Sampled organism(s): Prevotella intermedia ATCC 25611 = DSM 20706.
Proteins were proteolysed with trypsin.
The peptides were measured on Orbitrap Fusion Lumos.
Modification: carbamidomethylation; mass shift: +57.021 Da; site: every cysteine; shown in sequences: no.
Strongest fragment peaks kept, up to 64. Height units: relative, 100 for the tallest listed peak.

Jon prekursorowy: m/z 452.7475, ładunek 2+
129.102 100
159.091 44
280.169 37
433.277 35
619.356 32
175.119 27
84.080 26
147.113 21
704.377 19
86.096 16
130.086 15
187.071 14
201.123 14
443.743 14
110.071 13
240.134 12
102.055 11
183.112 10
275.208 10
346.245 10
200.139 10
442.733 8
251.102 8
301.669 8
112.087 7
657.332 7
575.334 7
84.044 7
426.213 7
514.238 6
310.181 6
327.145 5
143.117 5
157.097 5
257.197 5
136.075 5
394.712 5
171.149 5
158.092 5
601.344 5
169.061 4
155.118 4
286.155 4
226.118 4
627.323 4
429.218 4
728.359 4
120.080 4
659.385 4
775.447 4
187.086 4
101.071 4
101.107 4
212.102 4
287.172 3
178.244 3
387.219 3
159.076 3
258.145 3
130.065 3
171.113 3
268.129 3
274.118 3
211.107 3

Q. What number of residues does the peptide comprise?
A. A total of 8 residues.

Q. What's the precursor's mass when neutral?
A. 903.480 Da. Working: subtract the proton mass 1.00728 from the m/z, then multiply by 2.

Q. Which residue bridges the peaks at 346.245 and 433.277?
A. The two peaks differ by 87.032; this matches serine (S), residue mass 87.032.

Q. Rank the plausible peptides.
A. EGVWSAKK (99%)

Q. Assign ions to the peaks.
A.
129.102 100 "y1-H2O"
159.091 44 "immonium W"
280.169 37 "none"
433.277 35 "y4"
619.356 32 "y5"
175.119 27 "none"
84.080 26 "immonium K-NH3"
147.113 21 "y1"
704.377 19 "none"
86.096 16 "none"
130.086 15 "y1-NH3"
187.071 14 "b2"
201.123 14 "none"
443.743 14 "precursor-H2O^2+"
110.071 13 "none"
240.134 12 "none"
102.055 11 "a1"
183.112 10 "none"
275.208 10 "y2"
346.245 10 "y3"
200.139 10 "none"
442.733 8 "none"
251.102 8 "none"
301.669 8 "y5-NH3^2+"
112.087 7 "none"
657.332 7 "none"
575.334 7 "none"
84.044 7 "immonium E-H2O"
426.213 7 "none"
514.238 6 "none"
310.181 6 "y5^2+"
327.145 5 "none"
143.117 5 "none"
157.097 5 "none"
257.197 5 "y2-H2O"
136.075 5 "none"
394.712 5 "none"
171.149 5 "none"
158.092 5 "none"
601.344 5 "y5-H2O"
169.061 4 "b2-H2O"
155.118 4 "none"
286.155 4 "none"
226.118 4 "none"
627.323 4 "none"
429.218 4 "none"
728.359 4 "none"
120.080 4 "none"
659.385 4 "none"
775.447 4 "y7"
187.086 4 "none"
101.071 4 "none"
101.107 4 "immonium K"
212.102 4 "none"
287.172 3 "internal SAK"
178.244 3 "none"
387.219 3 "none"
159.076 3 "a2"
258.145 3 "a3"
130.065 3 "none"
171.113 3 "none"
268.129 3 "b3-H2O"
274.118 3 "none"
211.107 3 "none"

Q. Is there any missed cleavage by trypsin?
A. n = 1; after K7.

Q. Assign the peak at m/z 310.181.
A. m/z 310.181 corresponds to y5^2+, i.e. the last 5 residues (WSAKK), charge 2+.